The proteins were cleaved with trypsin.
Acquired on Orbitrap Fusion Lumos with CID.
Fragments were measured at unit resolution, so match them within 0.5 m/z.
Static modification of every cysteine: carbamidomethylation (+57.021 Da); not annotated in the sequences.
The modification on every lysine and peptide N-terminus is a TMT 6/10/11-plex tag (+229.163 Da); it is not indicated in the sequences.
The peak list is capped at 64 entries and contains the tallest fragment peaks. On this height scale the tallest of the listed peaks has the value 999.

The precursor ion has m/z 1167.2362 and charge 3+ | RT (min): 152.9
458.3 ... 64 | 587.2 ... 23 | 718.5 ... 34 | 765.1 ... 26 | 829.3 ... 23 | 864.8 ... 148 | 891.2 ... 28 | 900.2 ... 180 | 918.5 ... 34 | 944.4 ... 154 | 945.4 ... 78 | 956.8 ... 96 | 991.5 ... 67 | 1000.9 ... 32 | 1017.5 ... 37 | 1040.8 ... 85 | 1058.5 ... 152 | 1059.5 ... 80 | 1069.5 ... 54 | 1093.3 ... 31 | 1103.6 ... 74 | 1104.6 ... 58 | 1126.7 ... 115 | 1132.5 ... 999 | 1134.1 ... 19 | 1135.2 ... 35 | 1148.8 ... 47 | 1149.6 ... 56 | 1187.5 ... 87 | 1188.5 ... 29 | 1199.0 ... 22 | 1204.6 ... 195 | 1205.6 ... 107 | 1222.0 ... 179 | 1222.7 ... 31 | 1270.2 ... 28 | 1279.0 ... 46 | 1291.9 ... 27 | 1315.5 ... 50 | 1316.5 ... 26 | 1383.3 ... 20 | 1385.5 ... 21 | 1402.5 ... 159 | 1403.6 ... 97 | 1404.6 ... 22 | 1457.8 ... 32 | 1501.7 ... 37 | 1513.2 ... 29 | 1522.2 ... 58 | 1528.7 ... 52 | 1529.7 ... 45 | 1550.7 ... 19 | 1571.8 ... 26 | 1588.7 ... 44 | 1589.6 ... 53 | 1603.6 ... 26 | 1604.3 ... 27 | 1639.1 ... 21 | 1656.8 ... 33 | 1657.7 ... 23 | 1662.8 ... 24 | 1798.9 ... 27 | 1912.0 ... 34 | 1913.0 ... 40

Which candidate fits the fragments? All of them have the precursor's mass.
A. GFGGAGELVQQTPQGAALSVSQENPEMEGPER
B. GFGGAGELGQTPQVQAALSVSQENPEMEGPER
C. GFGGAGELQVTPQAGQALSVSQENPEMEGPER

GFGGAGELGQTPQVQAALSVSQENPEMEGPER, choice B. b and y ions with a match: 16 for A, 20 for B and 14 for C.

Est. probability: 0.99
Explained peaks: 458.3 -> y4, 587.2 -> y5, 718.5 -> y6, 944.4 -> y8, 1058.5 -> y9, 1187.5 -> y10, 1315.5 -> y11, 1402.5 -> y12, 1501.7 -> y13, 1588.7 -> y14, 1199.0 -> y22 2+, 1291.9 -> y24 2+, 918.5 -> b8, 1103.6 -> b10, 1204.6 -> b11, 1528.7 -> b14, 1656.8 -> b15, 864.8 -> b16 2+, 1798.9 -> b17, 900.2 -> b17 2+, 1912.0 -> b18, 956.8 -> b18 2+, 1093.3 -> b21 2+, 1222.0 -> b23 2+, 1385.5 -> y12-NH3, 1040.8 -> b20-H2O 2+, 945.4 -> y8 13C, 1059.5 -> y9 13C, 1104.6 -> b10 13C, 1188.5 -> y10 13C, 1205.6 -> b11 13C, 1316.5 -> y11 13C, 1403.6 -> y12 13C, 1529.7 -> b14 13C, 1657.7 -> b15 13C, 1913.0 -> b18 13C